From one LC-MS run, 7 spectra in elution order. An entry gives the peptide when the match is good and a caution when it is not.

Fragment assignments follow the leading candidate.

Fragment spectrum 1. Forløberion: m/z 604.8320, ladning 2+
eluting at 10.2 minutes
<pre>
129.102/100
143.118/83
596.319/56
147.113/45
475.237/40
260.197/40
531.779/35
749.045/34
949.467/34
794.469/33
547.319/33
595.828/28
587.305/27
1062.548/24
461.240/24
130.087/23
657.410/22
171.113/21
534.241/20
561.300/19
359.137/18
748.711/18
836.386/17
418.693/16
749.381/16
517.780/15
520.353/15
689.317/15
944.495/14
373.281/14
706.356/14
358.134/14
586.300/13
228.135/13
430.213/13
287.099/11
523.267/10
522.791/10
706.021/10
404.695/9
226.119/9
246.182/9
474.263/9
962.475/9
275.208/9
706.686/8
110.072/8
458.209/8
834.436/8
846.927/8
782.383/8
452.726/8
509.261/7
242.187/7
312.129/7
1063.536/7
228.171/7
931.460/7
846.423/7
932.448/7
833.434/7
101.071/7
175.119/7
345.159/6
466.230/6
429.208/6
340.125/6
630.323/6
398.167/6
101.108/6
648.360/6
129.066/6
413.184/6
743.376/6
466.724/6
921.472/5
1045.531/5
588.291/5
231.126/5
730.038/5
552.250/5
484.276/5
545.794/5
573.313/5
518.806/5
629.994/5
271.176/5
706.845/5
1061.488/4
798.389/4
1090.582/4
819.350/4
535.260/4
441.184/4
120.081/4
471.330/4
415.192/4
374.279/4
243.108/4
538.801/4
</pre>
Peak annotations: y1 +K (147.113) | y2 +L (260.197) | y3 +I (373.281) | y4 +F (520.353) | y5 +H (657.410) | y6 +H (794.469) | y8²⁺ +NK (518.806) | y9²⁺ +G (547.319) | b3 +N(deam)GN (287.099) | b4 +K (415.192) | b5 +H (552.250) | b6 +H (689.317) | b6²⁺ (345.159) | b7 +F (836.386) | b7²⁺ (418.693) | b8 +I (949.467) | b8²⁺ (475.237) | b9 +L (1062.548) | b9²⁺ (531.779) | y1-H2O (129.102) | y1-NH3 (130.087) | y2-H2O (242.187) | y9-NH3²⁺ (538.801) | b4-NH3 (398.167) | b5-H2O (534.241) | b7-NH3 (819.350) | b8-H2O (931.460) | b8-NH3 (932.448) | b8-H2O²⁺ (466.230) | b8-NH3²⁺ (466.724) | b9-NH3 (1045.531) | b9-NH3²⁺ (523.267) | a8 (921.472) | precursor-H2O²⁺ (595.828) | precursor-NH3²⁺ (596.319) | K immonium (101.108) | H immonium (110.072) | F immonium (120.081)
Possible identities:
- N(deam)GNKHHFILK (99%)

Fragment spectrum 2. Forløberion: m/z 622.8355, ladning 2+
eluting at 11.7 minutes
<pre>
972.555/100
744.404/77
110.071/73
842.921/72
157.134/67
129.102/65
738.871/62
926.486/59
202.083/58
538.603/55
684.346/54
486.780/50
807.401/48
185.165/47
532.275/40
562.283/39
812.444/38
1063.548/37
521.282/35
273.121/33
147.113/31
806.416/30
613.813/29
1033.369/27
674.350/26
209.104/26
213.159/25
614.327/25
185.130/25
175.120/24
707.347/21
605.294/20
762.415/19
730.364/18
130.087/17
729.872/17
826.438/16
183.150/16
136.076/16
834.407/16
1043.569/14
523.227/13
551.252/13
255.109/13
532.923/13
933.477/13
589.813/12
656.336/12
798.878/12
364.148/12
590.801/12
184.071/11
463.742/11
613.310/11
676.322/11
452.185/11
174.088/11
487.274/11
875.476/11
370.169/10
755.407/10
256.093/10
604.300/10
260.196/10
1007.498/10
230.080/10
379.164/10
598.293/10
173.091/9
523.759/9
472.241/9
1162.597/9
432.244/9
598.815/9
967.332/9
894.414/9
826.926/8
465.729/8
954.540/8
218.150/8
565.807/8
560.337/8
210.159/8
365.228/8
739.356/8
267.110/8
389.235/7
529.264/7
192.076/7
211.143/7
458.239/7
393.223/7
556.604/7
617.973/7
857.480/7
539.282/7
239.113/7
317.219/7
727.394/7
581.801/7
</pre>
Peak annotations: y1 +K (147.113) | y2 +A (218.150) | y3 +V (317.219) | y4 +D (432.244) | y5 +K (560.337) | y6 +W(ox) (762.415) | y8 +PI (972.555) | y8²⁺ (486.780) | y10²⁺ +SA (565.807) | b2 +NS (202.083) | b3 +A (273.121) | b4 +P (370.169) | y1-H2O (129.102) | y1-NH3 (130.087) | y6-H2O (744.404) | y7-H2O (857.480) | y8-H2O (954.540) | b2-H2O (184.071) | b3-H2O (255.109) | b3-NH3 (256.093) | a2 (174.088) | precursor-NH3²⁺ (614.327) | int PIW(ox)KDV (755.407)
Possible identities:
- NSAPIW(ox)KDVAK (90%)

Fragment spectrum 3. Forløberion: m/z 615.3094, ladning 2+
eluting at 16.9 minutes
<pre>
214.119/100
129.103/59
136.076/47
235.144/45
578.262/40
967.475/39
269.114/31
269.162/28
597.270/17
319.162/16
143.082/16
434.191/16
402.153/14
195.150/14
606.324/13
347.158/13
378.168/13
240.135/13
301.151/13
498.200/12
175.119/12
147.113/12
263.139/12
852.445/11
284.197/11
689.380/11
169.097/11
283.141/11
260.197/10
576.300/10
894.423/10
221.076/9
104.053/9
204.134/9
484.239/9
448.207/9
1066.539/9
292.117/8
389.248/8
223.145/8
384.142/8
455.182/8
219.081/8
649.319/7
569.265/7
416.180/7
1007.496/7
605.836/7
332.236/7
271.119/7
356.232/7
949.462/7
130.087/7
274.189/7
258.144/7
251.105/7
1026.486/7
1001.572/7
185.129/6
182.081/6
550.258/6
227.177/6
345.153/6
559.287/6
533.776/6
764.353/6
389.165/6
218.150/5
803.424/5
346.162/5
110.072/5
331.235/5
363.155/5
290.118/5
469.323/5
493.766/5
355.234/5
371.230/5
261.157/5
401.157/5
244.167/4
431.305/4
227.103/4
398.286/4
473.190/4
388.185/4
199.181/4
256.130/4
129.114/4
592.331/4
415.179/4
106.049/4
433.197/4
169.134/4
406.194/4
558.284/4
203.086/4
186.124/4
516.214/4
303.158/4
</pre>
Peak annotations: y1 +K (147.113) | y2 +G (204.134) | y3 +N(deam) (319.162) | y4 +E (448.207) | y5 +K (576.300) | y6 +L (689.380) | y7 +Y (852.445) | y8 +D (967.475) | y8²⁺ (484.239) | y9 +V (1066.539) | y9²⁺ (533.776) | b2 +YV (263.139) | b3 +D (378.168) | b8 (1026.486) | y1-H2O (129.103) | y1-NH3 (130.087) | y2-H2O (186.124) | y3-H2O (301.151) | y5-H2O (558.284) | y8-H2O (949.462) | b7-NH3 (894.423) | a2 (235.144) | int LKE (371.230) | Y immonium (136.076)
Possible identities:
- YVDYLKEN(deam)GK (99%)

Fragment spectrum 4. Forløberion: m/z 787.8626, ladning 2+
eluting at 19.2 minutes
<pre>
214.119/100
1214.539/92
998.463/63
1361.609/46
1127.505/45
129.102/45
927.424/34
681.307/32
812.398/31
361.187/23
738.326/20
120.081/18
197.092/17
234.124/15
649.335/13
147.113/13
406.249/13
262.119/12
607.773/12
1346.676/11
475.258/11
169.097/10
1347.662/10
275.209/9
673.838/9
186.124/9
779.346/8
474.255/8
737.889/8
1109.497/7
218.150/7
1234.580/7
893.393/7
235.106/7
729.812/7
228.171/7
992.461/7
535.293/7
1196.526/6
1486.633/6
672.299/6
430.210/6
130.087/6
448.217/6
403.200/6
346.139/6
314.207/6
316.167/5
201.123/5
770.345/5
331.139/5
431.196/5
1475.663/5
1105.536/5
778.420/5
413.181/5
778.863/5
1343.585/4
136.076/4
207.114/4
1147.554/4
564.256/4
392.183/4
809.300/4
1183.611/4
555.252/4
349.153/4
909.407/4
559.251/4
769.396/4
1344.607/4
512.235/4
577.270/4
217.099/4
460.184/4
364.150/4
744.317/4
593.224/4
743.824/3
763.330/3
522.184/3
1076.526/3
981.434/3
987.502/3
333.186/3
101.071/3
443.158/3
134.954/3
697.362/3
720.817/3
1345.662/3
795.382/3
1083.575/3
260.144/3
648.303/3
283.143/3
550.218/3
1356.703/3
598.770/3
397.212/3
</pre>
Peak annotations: y1 +K (147.113) | y2 +K (275.209) | y3 +M (406.249) | y4 +E (535.293) | y5 +N (649.335) | y6 +Y (812.398) | y7 +D (927.424) | y8 +A (998.463) | y9 +E (1127.505) | y9²⁺ (564.256) | y10 +S (1214.539) | y10²⁺ (607.773) | y11 +F (1361.609) | y11²⁺ (681.307) | y12 +N (1475.663) | y12²⁺ (738.326) | b2 +VN (214.119) | b3 +F (361.187) | b4 +S (448.217) | b6 +EA (648.303) | b7 +D (763.330) | y1-H2O (129.102) | y1-NH3 (130.087) | y7-H2O (909.407) | y8-NH3 (981.434) | y9-H2O (1109.497) | y9-H2O²⁺ (555.252) | y10-H2O (1196.526) | y10-H2O²⁺ (598.770) | y11-H2O (1343.585) | y11-H2O²⁺ (672.299) | y12-NH3²⁺ (729.812) | b2-NH3 (197.092) | b4-H2O (430.210) | b4-NH3 (431.196) | b5-H2O (559.251) | a2 (186.124) | precursor-H2O²⁺ (778.863) | precursor-NH3²⁺ (779.346) | int FS-CO (207.114) | int FS-H2O (217.099) | int NF-CO (234.124) | int FS (235.106) | int MK (260.144) | int NF (262.119) | int NFS-H2O (331.139) | int FSE-H2O (346.139) | int NFS (349.153) | int FSE (364.150) | int DYNE (522.184) | F immonium (120.081) | Y immonium (136.076)
Possible identities:
- VNFSEADYNEMKK (99%)

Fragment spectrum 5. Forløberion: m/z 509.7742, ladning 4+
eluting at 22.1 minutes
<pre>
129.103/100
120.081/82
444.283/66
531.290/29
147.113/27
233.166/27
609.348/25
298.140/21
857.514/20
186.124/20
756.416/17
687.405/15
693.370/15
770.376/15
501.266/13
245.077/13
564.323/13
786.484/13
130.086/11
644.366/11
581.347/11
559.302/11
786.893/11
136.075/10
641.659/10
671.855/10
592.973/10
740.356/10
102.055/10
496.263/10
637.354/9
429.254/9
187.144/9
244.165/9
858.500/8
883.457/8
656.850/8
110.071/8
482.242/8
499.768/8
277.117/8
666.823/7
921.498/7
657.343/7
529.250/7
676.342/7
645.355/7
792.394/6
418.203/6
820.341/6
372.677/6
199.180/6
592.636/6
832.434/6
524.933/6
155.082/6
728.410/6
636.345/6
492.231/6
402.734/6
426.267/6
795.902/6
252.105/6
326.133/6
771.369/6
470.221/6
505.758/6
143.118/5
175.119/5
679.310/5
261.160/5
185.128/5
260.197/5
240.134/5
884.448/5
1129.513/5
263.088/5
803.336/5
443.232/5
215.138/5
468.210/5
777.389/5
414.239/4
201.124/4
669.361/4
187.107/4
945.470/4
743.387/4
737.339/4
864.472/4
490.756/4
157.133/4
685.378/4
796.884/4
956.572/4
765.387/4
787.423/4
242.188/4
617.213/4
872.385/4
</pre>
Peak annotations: y1 +K (147.113) | y2 +L (260.197) | y4 +PS (444.283) | y5 +D (559.302) | y6 +K (687.405) | y7 +V (786.484) | y8 +A (857.514) | y8²⁺ (429.254) | y9 +V (956.572) | y12²⁺ +SET (637.354) | y14²⁺ +W(ox)D (795.902) | y16³⁺ +GK (592.636) | y17³⁺ +F (641.659) | b2 +LF (261.160) | b16³⁺ (592.973) | b17²⁺ +L (945.470) | y1-H2O (129.103) | y1-NH3 (130.086) | y2-H2O (242.188) | y4-H2O (426.267) | y14-H2O²⁺ (786.893) | b12-NH3²⁺ (666.823) | a2 (233.166) | E immonium (102.055) | F immonium (120.081)
Possible identities:
- LFGKW(ox)DSETVAVKDPSLK (70%)

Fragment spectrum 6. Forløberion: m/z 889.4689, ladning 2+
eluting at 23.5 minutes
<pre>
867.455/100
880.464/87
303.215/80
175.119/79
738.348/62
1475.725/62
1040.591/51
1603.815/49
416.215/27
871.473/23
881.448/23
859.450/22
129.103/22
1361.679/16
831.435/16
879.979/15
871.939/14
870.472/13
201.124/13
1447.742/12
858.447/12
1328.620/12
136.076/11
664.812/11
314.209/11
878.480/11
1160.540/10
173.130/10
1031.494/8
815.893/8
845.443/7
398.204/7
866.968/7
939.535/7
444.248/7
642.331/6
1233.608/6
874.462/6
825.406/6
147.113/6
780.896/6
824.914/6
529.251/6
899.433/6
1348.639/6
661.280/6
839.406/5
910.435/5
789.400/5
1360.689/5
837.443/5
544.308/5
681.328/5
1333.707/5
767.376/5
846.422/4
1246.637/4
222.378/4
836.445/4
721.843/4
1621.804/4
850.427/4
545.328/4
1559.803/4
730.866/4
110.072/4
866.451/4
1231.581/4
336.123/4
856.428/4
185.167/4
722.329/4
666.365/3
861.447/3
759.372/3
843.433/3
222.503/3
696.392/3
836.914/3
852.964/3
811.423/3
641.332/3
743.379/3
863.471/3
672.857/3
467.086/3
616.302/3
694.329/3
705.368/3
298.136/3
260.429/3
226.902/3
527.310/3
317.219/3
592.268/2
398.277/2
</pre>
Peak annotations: y1 +R (175.119) | y2 +K (303.215) | y8 (939.535) | y9 +T (1040.591) | b2 +TV (201.124) | b3 +I (314.209) | b7 (738.348) | b8 +T (839.406) | b9 +A (910.435) | b12 +HSV (1233.608) | b14 +LE (1475.725) | b15 +K (1603.815) | y12-NH3 (1348.639) | y14-H2O (1559.803) | y14-NH3²⁺ (780.896) | a2 (173.130) | precursor-H2O²⁺ (880.464) | H immonium (110.072)
Possible identities:
- TVIVGMDTAHSVLEKR, carrying a sodium ion in place of a proton (+21.982 Da) at an undetermined site (90%)

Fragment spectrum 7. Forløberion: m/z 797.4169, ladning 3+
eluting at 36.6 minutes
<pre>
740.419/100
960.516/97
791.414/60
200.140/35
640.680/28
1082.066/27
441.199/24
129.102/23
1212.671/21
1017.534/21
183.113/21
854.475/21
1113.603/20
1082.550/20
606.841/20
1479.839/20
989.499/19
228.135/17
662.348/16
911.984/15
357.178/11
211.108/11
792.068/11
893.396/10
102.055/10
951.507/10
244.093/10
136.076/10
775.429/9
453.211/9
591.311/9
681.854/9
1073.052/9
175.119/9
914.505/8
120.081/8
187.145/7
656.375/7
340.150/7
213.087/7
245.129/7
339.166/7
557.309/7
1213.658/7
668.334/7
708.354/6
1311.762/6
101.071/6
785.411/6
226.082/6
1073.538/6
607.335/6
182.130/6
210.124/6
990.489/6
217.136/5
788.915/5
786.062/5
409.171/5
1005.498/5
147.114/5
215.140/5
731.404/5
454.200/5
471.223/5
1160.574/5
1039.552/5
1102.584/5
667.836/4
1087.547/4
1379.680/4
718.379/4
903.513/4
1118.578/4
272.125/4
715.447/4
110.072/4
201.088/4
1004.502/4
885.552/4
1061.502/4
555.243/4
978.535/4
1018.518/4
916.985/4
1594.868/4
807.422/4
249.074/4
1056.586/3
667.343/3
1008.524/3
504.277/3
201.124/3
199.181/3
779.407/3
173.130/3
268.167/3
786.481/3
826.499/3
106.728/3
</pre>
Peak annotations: y1 +R (175.119) | y4 +SLE (504.277) | y5 +S (591.311) | y6 +A (662.348) | y7 +I (775.429) | y9 +H(ox)K (1056.586) | y10 +G (1113.603) | y10²⁺ (557.309) | y11 +V (1212.671) | y11²⁺ (606.841) | y12²⁺ +V (656.375) | y14 +PA (1479.839) | y14²⁺ (740.419) | y15 +D (1594.868) | y16²⁺ +L (854.475) | y17²⁺ +D (911.984) | y18²⁺ +P (960.516) | y19²⁺ +N (1017.534) | y20²⁺ +E (1082.066) | b2 +QV (228.135) | b3 +E (357.178) | b4 +N (471.223) | y9-NH3 (1039.552) | y14-H2O²⁺ (731.404) | y18-H2O²⁺ (951.507) | y19-H2O²⁺ (1008.524) | y20-H2O²⁺ (1073.052) | y20-NH3²⁺ (1073.538) | b2-H2O (210.124) | b2-NH3 (211.108) | b3-H2O (339.166) | b3-NH3 (340.150) | b4-H2O (453.211) | b4-NH3 (454.200) | b8-H2O (893.396) | b10-H2O (1061.502) | b11-H2O (1160.574) | a1 (101.071) | a2 (200.140) | precursor-H2O³⁺ (791.414) | int SL-CO (173.130) | int SL-H2O (183.113) | int SL (201.124) | int PD (213.087) | int EN-H2O (226.082) | int EN (244.093) | int PAV (268.167) | int PDLD (441.199) | E immonium (102.055) | H immonium (110.072)
Possible identities:
- QVENPDLDPAVVGH(ox)KIASSLER (75%)

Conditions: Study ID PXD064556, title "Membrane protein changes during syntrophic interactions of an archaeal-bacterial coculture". Species in the dataset: Nitratidesulfovibrio vulgaris str. Hildenborough and Methanococcus maripaludis S2. Sample conditions: treatment: monoculture; material: whole cells; medium: CCMA medium, anaerobic, 37 °C; time: stationary phase. Proteins were subjected to digestion with trypsin. MS instrument: Orbitrap Exploris 480 | fragmentation: HCD.